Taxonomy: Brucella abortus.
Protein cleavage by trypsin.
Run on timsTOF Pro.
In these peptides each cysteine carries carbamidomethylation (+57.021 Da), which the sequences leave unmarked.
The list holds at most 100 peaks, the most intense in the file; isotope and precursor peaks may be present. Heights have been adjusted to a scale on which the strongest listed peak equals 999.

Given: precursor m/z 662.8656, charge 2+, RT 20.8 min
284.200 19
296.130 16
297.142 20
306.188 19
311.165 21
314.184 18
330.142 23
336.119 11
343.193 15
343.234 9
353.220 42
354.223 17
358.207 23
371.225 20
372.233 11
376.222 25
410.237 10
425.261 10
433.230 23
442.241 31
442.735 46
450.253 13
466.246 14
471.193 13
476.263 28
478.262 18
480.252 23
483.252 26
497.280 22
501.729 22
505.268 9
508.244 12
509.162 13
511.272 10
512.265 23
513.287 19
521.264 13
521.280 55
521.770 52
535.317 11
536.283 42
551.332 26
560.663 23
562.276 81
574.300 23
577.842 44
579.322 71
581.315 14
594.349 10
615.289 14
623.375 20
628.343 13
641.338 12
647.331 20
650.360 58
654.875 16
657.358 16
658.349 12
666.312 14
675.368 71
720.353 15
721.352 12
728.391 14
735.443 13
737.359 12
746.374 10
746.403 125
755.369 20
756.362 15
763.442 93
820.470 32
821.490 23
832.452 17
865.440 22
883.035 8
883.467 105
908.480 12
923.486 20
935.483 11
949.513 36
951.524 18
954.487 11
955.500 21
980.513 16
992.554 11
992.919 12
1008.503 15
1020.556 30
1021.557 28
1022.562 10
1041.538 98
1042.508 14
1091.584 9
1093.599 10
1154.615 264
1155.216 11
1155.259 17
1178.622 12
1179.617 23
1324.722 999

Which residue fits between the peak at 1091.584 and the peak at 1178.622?
The spacing comes out at 87.038. That corresponds to serine (S), residue mass 87.032.

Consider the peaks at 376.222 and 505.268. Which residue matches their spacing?
Difference 129.046, in line with glutamate (E) (residue mass 129.043).

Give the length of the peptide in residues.
It has 14 residues.

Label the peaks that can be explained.
376.222 = y4, 505.268 = y5 +E, 562.276 = y6 +G, 675.368 = y7 +I, 746.403 = y8 +A, 883.467 = y9 +H, 442.241 = y9²⁺, 954.487 = y10 +A, 1041.538 = y11 +S, 521.264 = y11²⁺, 1154.615 = y12 +L, 284.200 = b3 +AVL, 371.225 = b4 +S, 579.322 = b6 +AH, 650.360 = b7 +A, 763.442 = b8 +I, 820.470 = b9 +G, 949.513 = b10 +E, 1020.556 = b11 +A, 1091.584 = b12 +A, 1178.622 = b13 +S, 358.207 = y4-H2O, 657.358 = y7-H2O, 658.349 = y7-NH3, 728.391 = y8-H2O, 865.440 = y9-H2O, 433.230 = y9-H2O²⁺, 512.265 = y11-H2O²⁺, 353.220 = b4-H2O, 466.246 = b10-H2O²⁺, 343.234 = a4, 551.332 = a6, 992.554 = a11, 1324.722 = parent, 354.223 = b4-H2O iso1, 1021.557 = b11 iso1, 1022.562 = b11 iso2

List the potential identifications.
AVLSAHAIGEAASK, probability 99%

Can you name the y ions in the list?
y4, y5, y6, y7, y8, y9, y10, y11 and y12.

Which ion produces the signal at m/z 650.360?
m/z 650.360 is labelled b7, which refers to the first 7 residues (AVLSAHA), charge 1+.